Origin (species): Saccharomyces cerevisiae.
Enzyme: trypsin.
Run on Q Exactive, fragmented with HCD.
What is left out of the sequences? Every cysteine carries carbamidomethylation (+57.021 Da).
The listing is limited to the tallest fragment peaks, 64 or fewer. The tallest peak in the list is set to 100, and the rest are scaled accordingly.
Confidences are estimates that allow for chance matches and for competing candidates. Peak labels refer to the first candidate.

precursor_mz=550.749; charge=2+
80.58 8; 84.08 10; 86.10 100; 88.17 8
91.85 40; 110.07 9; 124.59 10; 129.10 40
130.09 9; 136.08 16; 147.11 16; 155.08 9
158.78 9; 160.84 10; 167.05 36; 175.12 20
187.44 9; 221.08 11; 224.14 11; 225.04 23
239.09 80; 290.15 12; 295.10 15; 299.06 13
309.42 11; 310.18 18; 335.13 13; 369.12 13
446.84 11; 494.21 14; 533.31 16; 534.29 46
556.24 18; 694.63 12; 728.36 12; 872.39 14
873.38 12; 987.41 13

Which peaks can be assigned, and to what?
175.12: y1; 290.15: y2; 556.24: y4; 872.39: y8; 987.41: y9; 494.21: y9 2+; 86.10: imm L/I; 110.07: imm H

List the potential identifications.
IDGSTAHEDR, probability 95%